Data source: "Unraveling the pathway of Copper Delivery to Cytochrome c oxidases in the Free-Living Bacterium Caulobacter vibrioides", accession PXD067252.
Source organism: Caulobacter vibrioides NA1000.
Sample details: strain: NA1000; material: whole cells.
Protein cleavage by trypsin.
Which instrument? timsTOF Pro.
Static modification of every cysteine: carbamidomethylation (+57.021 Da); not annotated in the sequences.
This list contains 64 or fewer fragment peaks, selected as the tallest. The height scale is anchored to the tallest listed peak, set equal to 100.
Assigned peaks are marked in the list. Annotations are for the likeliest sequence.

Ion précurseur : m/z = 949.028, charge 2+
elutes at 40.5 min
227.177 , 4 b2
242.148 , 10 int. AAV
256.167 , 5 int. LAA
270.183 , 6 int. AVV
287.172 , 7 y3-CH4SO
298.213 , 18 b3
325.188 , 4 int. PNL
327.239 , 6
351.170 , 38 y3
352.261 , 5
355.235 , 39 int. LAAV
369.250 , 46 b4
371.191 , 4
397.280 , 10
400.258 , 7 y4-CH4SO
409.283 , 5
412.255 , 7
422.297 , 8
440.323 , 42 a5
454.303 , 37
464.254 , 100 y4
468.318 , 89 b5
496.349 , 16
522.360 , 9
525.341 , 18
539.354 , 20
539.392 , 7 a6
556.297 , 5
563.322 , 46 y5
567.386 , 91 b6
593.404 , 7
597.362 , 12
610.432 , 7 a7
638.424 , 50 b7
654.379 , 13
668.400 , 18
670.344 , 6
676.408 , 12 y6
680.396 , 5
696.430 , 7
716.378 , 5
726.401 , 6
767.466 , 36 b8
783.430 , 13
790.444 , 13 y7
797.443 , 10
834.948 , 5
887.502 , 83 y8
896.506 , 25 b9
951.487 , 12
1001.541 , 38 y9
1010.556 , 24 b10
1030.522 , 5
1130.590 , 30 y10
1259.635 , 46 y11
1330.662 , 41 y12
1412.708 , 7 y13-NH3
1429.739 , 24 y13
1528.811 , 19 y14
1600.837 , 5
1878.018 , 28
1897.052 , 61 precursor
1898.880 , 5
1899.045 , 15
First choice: LLAAVVAEENPNLVLM(ox)GK
Confidence: confident, 99%
Mods: oxidation on M16
Calculated mass: 1896.0390 Da
Explained intensity: 77%
Source protein: Electron transfer flavoprotein subunit beta (CCNA_00764, A0A0H3C4K0)
Taxon: Caulobacter vibrioides
Stretches of unproven order: M16-K18